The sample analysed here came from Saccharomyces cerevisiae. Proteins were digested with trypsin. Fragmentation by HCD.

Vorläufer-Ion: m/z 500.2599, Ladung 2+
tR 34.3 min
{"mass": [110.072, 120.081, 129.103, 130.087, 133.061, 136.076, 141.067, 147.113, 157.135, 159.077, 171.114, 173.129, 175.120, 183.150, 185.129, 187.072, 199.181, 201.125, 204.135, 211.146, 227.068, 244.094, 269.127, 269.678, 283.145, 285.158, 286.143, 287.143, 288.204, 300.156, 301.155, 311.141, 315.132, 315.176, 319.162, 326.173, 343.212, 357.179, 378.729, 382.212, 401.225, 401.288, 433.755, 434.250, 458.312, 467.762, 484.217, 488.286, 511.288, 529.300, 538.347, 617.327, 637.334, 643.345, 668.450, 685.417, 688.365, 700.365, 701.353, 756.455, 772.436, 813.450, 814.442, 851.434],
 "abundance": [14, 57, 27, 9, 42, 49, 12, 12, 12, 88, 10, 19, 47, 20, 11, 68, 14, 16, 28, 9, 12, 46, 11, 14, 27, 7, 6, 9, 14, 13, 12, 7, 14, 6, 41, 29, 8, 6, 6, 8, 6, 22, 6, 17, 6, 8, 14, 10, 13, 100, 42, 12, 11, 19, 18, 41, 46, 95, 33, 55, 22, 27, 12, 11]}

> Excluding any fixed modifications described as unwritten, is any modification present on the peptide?
No reportable modification.

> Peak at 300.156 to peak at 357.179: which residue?
The gap amounts to 57.023; the matching residue is glycine (G) at residue mass 57.021.

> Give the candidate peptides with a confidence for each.
DALGNPIDGK
Confidence: high, 99%
Runners-up: -

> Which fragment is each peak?
y1 147.11
y2 204.14
y3 319.16
y5 529.30
y6 643.35
y7 700.37
y8 813.45
b2 187.07
b3 300.16
b4 357.18
y1-H2O 129.10
y1-NH3 130.09
y3-H2O 301.16
y5-H2O 511.29
a2 159.08
GNP internal 269.13
LGN internal 285.16
IDG internal 286.14
PID internal 326.17
LGNP internal 382.21

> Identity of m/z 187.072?
m/z: 187.072 | Ion: b2 | Description: the first 2 residues (DA), charge 1+

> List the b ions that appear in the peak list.
b2, b3 and b4.

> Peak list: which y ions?
y1, y2, y3, y5, y6, y7 and y8.

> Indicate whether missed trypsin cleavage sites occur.
Zero.